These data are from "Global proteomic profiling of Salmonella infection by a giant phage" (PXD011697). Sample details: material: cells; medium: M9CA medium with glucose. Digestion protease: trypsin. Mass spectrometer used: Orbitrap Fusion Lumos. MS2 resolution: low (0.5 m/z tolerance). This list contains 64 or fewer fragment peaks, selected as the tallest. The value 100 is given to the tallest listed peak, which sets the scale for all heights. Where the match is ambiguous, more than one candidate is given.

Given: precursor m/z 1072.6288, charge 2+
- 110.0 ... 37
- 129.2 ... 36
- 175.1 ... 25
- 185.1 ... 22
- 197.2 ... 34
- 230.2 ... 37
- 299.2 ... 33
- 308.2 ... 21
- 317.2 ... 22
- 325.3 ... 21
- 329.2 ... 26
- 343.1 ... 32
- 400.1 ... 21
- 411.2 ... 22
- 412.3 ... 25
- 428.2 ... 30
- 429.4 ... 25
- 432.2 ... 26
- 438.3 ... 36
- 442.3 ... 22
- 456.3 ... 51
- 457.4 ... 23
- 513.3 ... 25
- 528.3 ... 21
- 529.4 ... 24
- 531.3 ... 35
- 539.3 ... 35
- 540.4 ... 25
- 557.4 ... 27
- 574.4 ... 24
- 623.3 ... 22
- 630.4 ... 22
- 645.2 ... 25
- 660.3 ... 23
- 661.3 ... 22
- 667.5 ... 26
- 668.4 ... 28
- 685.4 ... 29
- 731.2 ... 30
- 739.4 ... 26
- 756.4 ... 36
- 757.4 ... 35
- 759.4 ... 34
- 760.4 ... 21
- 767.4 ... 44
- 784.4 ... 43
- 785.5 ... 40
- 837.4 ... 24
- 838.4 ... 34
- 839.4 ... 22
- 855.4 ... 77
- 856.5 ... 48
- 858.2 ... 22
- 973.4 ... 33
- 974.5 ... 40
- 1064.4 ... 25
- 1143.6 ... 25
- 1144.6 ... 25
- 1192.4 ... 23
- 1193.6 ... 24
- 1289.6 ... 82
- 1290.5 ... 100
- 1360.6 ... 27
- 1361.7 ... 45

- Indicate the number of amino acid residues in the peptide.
  Its length is 21 residues.

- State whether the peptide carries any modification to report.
  None to report.

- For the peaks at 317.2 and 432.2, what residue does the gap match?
  A residue mass of 115.0, that of aspartate (D), matches the observed gap of 115.0.

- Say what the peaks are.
  y3 +VAK = 317.2; y4 +D = 432.2; y5 +V = 531.3; y6 +V = 630.4; y7 +H = 767.4; y8 +A = 838.4; y13 = 1289.6; y14 +A = 1360.6; b2 +KT = 230.2; b3 +L = 343.1; b4 +L = 456.3; b5 +T = 557.4; b6 +Q = 685.4; b7 +V = 784.4; b8 +A = 855.4; y3-H2O = 299.2; y5-H2O = 513.3; b3-H2O = 325.3; b4-H2O = 438.3; b5-H2O = 539.3; b6-H2O = 667.5; b6-NH3 = 668.4; b8-H2O = 837.4; a4 = 428.2; a5 = 529.4; a7 = 756.4; imm(H) = 110.0; y8 isotope = 839.4; b8 isotope = 856.5

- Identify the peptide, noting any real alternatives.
  KTLLTQVAPPGVTAHVVDVAK
Confidence in the match: 0.99

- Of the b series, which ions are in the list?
  b2, b3, b4, b5, b6, b7 and b8.